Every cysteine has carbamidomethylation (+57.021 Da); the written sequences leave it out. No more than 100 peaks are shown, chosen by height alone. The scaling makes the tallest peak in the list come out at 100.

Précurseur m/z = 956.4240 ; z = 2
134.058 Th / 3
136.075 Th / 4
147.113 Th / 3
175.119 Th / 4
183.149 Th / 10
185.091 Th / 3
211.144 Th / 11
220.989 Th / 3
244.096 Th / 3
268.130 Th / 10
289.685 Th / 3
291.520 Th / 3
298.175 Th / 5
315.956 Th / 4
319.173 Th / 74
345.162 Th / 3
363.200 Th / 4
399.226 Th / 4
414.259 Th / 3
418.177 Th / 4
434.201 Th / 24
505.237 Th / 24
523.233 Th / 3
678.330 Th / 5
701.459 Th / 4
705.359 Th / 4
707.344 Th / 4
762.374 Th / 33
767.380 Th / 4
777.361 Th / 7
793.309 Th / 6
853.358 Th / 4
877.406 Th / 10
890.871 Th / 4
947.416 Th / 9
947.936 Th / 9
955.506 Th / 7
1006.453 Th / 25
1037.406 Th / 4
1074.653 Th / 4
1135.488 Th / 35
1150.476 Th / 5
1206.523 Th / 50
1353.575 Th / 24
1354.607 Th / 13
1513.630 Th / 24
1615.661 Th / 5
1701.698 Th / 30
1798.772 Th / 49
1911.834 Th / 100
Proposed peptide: LPSTCFAEEDGSIAN(+0.98)SGR (prob. 99%)
Formula: C78H122N22O32S | Theoretical neutral mass: 1910.8316 Da | Mass error: +1.0 ppm | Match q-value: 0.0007 | Measured neutral mass: 1910.833 Da
Matched peaks: 175.119 y1 | 319.173 y3 | 434.201 y4 | 505.237 y5 | 705.359 y7 | 762.374 y8 | 877.406 y9 | 1006.453 y10 | 1135.488 y11 | 1206.523 y12 | 1513.630 y14 | 1701.698 y16 | 1798.772 y17 | 211.144 b2 | 298.175 b3 | 399.226 b4 | 777.361 b7 | 1150.476 b10 | 890.871 y17-H2O++ | 183.149 a2 | 947.416 parent-H2O++ | 1911.834 parent | 185.091 int PS

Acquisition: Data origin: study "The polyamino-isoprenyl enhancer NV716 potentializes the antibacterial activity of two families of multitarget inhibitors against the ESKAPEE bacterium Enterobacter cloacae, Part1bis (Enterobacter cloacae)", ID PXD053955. The sample material stems from Enterobacter cloacae. Recorded for this sample: strain: ATCC 23355; material: cell lysate; extract: streptavidin enrichment of click-labelled proteins. The sample was digested using trypsin. Instrument for these spectra: Q Exactive Plus. Where isotope peaks gave a fragment's charge, it was converted to its singly charged m/z.